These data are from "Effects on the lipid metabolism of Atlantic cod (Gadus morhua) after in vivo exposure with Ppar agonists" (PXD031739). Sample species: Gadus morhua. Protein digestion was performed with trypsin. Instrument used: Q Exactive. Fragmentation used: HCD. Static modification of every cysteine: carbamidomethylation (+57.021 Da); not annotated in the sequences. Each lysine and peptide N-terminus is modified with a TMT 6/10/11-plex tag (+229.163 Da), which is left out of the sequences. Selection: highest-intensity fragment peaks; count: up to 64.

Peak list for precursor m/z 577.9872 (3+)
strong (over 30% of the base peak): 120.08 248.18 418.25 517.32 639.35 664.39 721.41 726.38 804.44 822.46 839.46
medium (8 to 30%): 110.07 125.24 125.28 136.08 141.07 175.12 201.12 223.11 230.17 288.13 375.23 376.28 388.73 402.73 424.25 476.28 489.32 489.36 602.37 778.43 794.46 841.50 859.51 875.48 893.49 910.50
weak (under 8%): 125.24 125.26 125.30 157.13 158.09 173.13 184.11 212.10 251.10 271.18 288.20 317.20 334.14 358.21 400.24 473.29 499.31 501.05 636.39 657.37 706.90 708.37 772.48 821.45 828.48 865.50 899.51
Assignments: 517.32 (b3); 726.38 (y6); 120.08 (immonium F); 839.46 (y7); 721.41 (b5); 804.44 (b6-H2O); 664.39 (b4); 639.35 (y5); 418.25 (b2); 822.46 (b6); 476.28 (y4); 230.17 (intact tag); 175.12 (y1); 893.49 (b7); 136.08 (immonium Y); 489.32 (a3); 910.50 (y8); 223.11 (int SY-CO); 201.12 (int TV); 875.48 (b7-H2O); 375.23 (y3); 794.46 (a6); 173.13 (int TV-CO); 271.18 (y2-NH3); 317.20 (b1); 636.39 (a4); 158.09 (y1-NH3); 821.45 (y7-H2O); 251.10 (int SY); 499.31 (b3-H2O); 358.21 (y3-NH3); 865.50 (a7); 288.20 (y2); 400.24 (b2-H2O)
Best match: STVFGTALSYTSLR
ID confidence: 0.99
Chemical formula: C75[13C]4H127N18[15N]O24 | Theoretical neutral mass: 1730.9406 Da | Precursor mass error: -0.5 ppm | Bonds covered: 13 of 13 | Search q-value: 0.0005 | Source protein: Terpene cyclase/mutase family member (LSS, A0A8C5A2I6) | Protein positions: 150-163 | Protein's organism: Gadus morhua | Precursor neutral mass: 1730.940 Da